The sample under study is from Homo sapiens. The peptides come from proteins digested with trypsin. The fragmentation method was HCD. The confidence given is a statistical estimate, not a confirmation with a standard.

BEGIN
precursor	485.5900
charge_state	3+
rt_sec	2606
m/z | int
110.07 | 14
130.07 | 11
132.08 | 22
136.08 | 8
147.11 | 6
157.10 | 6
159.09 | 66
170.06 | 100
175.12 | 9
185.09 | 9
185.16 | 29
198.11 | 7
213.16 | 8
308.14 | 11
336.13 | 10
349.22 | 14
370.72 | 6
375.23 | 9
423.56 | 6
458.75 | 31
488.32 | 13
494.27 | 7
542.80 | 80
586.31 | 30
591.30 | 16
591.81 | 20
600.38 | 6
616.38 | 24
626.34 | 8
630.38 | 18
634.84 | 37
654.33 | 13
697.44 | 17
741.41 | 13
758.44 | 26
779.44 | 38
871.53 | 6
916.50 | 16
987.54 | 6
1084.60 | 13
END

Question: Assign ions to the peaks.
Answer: 110.07 -> immonium H, 136.08 -> immonium Y, 157.10 -> internal PS-CO, 159.09 -> immonium W, 175.12 -> y1, 185.09 -> internal PS, 375.23 -> y3, 423.56 -> y11(3+), 458.75 -> y7(2+), 488.32 -> y4, 494.27 -> y8(2+), 542.80 -> y9(2+), 586.31 -> y10(2+), 616.38 -> y5, 634.84 -> y11(2+), 779.44 -> y6, 916.50 -> y7, 987.54 -> y8, 1084.60 -> y9

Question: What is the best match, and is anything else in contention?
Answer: WPSPAHYQLLSR
Match confidence: secure, 99%
Other possibilities: none found